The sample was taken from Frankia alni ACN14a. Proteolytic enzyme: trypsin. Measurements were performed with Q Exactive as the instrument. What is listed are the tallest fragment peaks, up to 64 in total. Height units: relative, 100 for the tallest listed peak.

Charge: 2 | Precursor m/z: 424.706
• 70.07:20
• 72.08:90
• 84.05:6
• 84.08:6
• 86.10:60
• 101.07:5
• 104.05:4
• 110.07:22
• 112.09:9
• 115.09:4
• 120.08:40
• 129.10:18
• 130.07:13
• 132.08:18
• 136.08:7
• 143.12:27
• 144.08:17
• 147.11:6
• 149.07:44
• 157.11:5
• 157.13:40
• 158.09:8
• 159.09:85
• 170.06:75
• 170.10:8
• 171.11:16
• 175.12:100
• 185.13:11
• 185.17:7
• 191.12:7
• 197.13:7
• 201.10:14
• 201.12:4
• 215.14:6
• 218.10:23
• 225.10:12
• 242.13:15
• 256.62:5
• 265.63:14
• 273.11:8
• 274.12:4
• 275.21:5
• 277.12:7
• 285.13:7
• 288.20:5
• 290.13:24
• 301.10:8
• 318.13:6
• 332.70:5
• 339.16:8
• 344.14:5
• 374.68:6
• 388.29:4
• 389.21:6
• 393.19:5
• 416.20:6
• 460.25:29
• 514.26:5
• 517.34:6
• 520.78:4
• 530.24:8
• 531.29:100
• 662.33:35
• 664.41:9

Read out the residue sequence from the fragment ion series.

Neutral mass 847.397 Da (precursor m/z 424.706, 2+).

The y series is read from the C-terminus and starts from water plus a proton (19.018):
y1 175.12: +156.10 = R
y3 389.21: +214.09 = possibly D + V
y4 460.25: +71.04 = A
y5 531.29: +71.04 = A
y6 662.33: +131.04 = M
Step from the last y ion to MH+: 186.07 = W

Result: WMAA[gap 214.09]R, incomplete where a mass is shown.

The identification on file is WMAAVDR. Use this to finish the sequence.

214.09 Da is VD, whose residues add up to 214.095.
Peptide mass: 847.401 Da (calculated).

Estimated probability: 99%
Peak assignments:
72.08,V immonium
104.05,M immonium
112.09,R-NH3 immonium
143.12,internal-AV-CO
157.11,y1-H2O
158.09,y1-NH3
159.09,W immonium
171.11,internal-AV
175.12,y1
274.12,internal-MAA
290.13,a2
318.13,b2
389.21,y3
416.20,precursor-NH3²⁺
460.25,y4
514.26,y5-NH3
531.29,y5
662.33,y6